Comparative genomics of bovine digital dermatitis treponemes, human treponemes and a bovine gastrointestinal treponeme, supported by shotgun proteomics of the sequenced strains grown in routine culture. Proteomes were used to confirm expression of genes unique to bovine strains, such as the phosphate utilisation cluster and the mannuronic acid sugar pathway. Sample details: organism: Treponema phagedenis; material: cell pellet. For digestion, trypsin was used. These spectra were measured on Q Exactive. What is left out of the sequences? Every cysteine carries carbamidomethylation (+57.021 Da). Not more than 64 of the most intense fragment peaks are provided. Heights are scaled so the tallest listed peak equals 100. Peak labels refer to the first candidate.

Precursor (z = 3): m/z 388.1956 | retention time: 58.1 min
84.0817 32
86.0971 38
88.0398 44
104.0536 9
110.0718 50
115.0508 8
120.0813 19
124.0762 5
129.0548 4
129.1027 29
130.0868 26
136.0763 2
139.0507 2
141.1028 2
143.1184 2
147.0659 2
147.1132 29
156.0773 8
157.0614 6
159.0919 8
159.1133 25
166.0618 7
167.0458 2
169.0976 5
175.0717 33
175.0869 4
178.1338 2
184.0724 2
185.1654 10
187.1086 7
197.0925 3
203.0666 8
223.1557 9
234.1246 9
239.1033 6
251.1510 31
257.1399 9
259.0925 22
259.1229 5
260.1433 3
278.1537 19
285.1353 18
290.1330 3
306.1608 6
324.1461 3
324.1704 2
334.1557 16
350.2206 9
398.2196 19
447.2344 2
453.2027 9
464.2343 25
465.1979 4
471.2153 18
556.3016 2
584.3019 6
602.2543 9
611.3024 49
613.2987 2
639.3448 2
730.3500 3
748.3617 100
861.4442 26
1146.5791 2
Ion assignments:
mz,ion
84.0817,immonium K-NH3
86.0971,immonium L/I
88.0398,a1
104.0536,immonium M
110.0718,immonium H
120.0813,immonium F
129.1027,y1-H2O
130.0868,y1-NH3
147.1132,y1
159.0919,immonium W
159.1133,int(SV-CO)
169.0976,int(SV-H2O)
175.0717,a2
187.1086,int(SV)
203.0666,b2
223.1557,int(LH-CO)
251.1510,int(LH)
257.1399,int(HF-CO)
260.1433,y2-H2O
278.1537,y2
285.1353,int(HF)
306.1608,int(FW-CO)
334.1557,int(FW)
350.2206,int(VLH)
398.2196,int(LHF)
464.2343,y3
465.1979,int(FWM)
471.2153,int(HFW)
584.3019,int(LHFW)
602.2543,int(HFWM)
611.3024,y4
748.3617,y5
861.4442,y6
Sequence: DSVLHFWMK, probability 99%
PTMs: none
Molecular formula: C55H79N13O13S
Mass error: +0.7 ppm
Intensity explained: 84%
Bonds covered: 7 of 8
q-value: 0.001
Source protein: DUF192 domain-containing protein (FUT82_03985, A0A0B7GUU3)
Observed mass: 1161.565 Da